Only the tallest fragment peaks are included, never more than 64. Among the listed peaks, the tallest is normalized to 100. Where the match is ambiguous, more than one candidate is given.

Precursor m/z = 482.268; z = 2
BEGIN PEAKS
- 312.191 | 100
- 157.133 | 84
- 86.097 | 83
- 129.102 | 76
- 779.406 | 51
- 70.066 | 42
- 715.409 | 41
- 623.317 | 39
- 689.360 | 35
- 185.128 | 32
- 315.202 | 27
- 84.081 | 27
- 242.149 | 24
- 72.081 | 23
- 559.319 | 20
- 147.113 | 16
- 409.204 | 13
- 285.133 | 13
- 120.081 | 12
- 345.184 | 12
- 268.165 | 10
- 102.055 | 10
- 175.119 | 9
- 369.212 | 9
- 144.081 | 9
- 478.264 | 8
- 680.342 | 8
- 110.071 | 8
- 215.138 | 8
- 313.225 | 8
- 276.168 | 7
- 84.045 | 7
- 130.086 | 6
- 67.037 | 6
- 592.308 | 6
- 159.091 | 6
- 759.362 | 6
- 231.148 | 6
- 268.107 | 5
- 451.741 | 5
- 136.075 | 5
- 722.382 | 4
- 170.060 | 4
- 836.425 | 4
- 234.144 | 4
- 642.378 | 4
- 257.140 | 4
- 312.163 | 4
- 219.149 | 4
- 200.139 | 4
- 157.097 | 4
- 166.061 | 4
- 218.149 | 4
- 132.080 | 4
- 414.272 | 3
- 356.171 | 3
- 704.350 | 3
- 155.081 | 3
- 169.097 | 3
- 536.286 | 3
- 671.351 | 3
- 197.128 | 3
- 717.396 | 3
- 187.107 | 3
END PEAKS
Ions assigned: 175.119 [y1 +R] | 276.168 [y2 +T] | 536.286 [y4 +M(+15.99)L] | 623.317 [y5 +S] | 312.163 [y5^2+] | 722.382 [y6 +V] | 779.406 [y7 +G] | 185.128 [b2 +AL] | 242.149 [b3 +G] | 559.319 [y5-CH4SO] | 715.409 [y7-CH4SO] | 157.133 [a2] | 72.081 [Imm-V] | 86.097 [Imm-L/I]
Shortlist:
- ALGVSM(+15.99)LTR | 0.99
Monoisotopic mass: 962.5219 Da
Protein: Fatty acid-binding protein, muscle (NEZAVI_LOCUS14214, A0A9P0MWI2)
Organism: Nezara viridula
Observed mass: 962.521 Da
Residues the ladder does not order: A1-L2, M6-L7

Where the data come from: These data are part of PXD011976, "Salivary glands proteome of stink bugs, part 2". The sample derives from Nezara viridula. Sample conditions: material: salivary glands; sex and stage: mature female; extract: soluble protein extract, trypsin digest. Cleavage enzyme: trypsin. Spectrometer: Q Exactive Plus.